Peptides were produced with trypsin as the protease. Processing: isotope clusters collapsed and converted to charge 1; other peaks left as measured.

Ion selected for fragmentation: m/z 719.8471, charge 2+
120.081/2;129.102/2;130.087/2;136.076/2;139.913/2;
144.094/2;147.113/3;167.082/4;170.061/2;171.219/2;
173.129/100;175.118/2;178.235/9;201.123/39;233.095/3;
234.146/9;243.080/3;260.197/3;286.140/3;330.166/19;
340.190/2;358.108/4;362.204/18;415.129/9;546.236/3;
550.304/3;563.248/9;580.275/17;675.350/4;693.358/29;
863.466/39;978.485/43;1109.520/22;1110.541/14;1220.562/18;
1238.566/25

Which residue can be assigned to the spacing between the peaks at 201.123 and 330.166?
That is a gap of 129.043, so it matches glutamate (E) (residue mass 129.043).

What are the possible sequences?
  SIEMDGLLW[+31.9898]GASK (90%)

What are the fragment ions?
a2 (173.129); y9 (978.485); b2 (201.123); y8 (863.466); y6 (693.358); y11 (1238.566); y10 (1109.520); b3 (330.166); y4 (362.204); y11-H2O (1220.562); y5 (580.275); y5-NH3 (563.248); y2 (234.146); y6-H2O (675.350); DGL internal (286.140); y1 (147.113); y1-NH3 (130.087); y1-H2O (129.102)

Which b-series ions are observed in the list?
b2 and b3.

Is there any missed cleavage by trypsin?
No, none.

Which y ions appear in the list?
y1, y2, y4, y5, y6, y8, y9, y10 and y11.